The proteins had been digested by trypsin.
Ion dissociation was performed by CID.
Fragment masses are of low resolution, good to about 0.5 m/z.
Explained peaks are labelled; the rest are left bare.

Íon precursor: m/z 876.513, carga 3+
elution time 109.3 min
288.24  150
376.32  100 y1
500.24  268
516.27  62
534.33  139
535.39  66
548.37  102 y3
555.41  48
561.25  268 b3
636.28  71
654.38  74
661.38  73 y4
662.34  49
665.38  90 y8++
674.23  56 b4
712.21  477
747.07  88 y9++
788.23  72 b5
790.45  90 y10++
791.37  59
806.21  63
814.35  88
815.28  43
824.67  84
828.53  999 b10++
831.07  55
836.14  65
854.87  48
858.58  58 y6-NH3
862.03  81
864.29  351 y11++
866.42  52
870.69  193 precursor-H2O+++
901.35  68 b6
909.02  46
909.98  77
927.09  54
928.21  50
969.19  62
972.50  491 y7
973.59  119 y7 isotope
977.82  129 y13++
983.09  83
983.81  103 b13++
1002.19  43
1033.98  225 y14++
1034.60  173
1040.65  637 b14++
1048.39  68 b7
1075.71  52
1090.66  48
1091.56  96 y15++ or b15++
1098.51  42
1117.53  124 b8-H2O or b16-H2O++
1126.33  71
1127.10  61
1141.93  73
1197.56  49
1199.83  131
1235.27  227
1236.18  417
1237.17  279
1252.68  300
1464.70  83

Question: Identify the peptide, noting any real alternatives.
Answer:
* [+229.1629]-DTDINIFSYK[+229.1629]PTLLTAK[+229.1629] (confidence 0.99)

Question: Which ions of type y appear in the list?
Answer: y1, y3, y4, y7, y8, y9, y10, y11, y13 and y14.